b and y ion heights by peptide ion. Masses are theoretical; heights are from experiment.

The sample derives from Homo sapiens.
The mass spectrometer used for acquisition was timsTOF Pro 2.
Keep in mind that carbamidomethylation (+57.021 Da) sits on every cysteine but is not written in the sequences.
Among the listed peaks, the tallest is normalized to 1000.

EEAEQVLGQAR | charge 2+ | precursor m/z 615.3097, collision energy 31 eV
> 246.156	176 y2
> 259.092	185 b2
> 330.130	242 b3
> 374.215	215 y3
> 431.236	770 y4
> 459.172	191 b4
> 544.320	1000 y5
> 587.231	194 b5
> 643.389	594 y6
> 686.299	409 b6
> 771.447	543 y7
> 799.383	143 b7
> 856.405	110 b8
> 900.490	290 y8
> 971.527	323 y9
> 984.463	224 b9
> 1055.500	48 b10
> 1100.569	90 y10

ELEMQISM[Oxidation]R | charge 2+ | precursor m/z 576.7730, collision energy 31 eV
> 243.134	446 b2
> 322.154	147 y2
> 372.177	367 b3
> 409.186	706 y3
> 503.217	418 b4
> 522.270	266 y4
> 650.329	486 y5
> 744.360	299 b6
> 781.370	734 y6
> 831.392	141 b7
> 910.412	1000 y7

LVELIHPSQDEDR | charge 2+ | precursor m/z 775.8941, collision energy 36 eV
> 342.202	299 b3
> 419.188	242 y3
> 455.286	327 b4
> 568.370	256 b5
> 662.274	341 y5
> 705.429	280 b6
> 749.306	194 y6
> 846.359	1000 y7
> 983.418	384 y8
> 1096.502	289 y9
> 1209.586	114 y10
> 1338.628	104 y11
> 1376.669	308 b12

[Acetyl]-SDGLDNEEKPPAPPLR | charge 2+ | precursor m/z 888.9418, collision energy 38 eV
> 302.098	259 b3
> 415.182	302 b4
> 482.309	161 y4
> 644.252	284 b6
> 650.398	80 y6
> 747.451	1000 y7
> 773.295	364 b7
> 875.546	185 y8
> 902.337	549 b8
> 1004.589	444 y9
> 1030.432	136 b9
> 1127.485	142 b10
> 1133.631	278 y10
> 1295.575	142 b12

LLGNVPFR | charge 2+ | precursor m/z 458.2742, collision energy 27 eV
> 419.240	965 y3
> 518.309	1000 y4
> 632.352	941 y5
> 689.373	541 y6
> 741.429	412 b7
> 802.457	365 y7